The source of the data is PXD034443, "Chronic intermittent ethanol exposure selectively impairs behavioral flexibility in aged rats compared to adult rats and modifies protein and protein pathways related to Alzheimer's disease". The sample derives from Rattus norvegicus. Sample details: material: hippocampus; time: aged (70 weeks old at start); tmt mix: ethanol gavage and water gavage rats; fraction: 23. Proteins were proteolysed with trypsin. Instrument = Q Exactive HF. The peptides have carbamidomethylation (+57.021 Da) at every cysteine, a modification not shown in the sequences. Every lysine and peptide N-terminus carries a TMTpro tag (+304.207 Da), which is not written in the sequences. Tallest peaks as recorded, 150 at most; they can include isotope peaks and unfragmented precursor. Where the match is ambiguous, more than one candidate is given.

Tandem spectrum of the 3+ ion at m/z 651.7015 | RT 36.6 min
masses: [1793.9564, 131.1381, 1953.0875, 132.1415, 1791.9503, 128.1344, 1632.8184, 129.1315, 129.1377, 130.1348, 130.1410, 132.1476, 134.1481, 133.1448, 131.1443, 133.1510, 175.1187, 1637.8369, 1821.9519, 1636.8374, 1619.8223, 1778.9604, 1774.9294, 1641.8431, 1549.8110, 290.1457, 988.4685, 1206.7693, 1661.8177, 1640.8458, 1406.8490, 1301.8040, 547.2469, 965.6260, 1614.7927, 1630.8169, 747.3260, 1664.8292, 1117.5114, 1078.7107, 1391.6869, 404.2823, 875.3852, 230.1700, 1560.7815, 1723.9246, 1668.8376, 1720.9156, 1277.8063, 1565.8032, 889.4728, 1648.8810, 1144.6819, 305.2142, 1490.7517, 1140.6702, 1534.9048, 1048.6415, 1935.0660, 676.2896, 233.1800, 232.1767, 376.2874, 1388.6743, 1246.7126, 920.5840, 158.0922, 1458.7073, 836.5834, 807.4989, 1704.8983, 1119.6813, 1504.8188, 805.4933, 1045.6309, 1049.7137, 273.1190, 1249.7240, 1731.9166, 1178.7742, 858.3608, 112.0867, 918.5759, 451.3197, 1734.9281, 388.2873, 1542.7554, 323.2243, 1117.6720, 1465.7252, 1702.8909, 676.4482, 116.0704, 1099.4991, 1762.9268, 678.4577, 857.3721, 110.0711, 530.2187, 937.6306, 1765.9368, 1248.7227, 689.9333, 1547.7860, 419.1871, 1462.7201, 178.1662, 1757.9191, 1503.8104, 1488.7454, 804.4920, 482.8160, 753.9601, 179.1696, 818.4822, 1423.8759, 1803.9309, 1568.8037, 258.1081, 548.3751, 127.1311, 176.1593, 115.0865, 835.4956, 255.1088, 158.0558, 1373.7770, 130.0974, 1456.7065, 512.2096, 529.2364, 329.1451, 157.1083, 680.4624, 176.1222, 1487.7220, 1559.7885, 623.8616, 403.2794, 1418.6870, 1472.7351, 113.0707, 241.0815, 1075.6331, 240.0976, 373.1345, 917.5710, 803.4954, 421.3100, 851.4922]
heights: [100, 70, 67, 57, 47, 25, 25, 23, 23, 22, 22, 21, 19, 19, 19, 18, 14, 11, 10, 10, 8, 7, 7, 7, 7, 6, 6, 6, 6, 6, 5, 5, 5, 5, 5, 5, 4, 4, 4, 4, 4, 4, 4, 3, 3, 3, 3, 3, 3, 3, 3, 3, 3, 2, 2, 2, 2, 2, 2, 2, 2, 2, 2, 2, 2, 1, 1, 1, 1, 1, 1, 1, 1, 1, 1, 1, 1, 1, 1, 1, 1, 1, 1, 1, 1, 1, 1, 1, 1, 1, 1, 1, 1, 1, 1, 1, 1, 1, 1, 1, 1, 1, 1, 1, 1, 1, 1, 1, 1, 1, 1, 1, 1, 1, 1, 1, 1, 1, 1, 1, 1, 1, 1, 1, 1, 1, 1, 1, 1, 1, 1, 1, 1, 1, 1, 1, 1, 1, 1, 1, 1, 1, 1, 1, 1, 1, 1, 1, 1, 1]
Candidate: VKELQAEQEDR (confidence 99%)
Modified residues: only the fixed ones
Precursor error: +0.1 ppm
Backbone bonds with an ion: 10 of 10
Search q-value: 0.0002
From protein: Vigilin (Hdlbp, Q9Z1A6)
Residues: 1038-1048
Precursor neutral mass: 1952.083 Da
Ions assigned:
131.1381 → tag reporter
1953.0875 → precursor
132.1415 → tag reporter
128.1344 → tag reporter
129.1315 → tag reporter
129.1377 → tag reporter
130.1348 → tag reporter
130.1410 → tag reporter
132.1476 → tag reporter
134.1481 → tag reporter
133.1448 → tag reporter
131.1443 → tag reporter
133.1510 → tag reporter
175.1187 → y1
1549.8110 → y10
290.1457 → y2
988.4685 → y8
1206.7693 → b5
1406.8490 → b7
547.2469 → y4
965.6260 → b3
747.3260 → y6
1117.5114 → y9
1078.7107 → b4
404.2823 → b1
875.3852 → y7
1277.8063 → b6
305.2142 → cleaved tag
1534.9048 → b8
676.2896 → y5
376.2874 → a1
158.0922 → y1-17
836.5834 → b2
273.1190 → y2-17
1178.7742 → a5
858.3608 → y7-17
112.0867 → imm(R-17)
1099.4991 → y9-18
857.3721 → y7-18
530.2187 → y4-17
937.6306 → a3
419.1871 → y3
127.1311 → tag reporter
529.2364 → y4-18
157.1083 → y1-18
176.1222 → y1 13C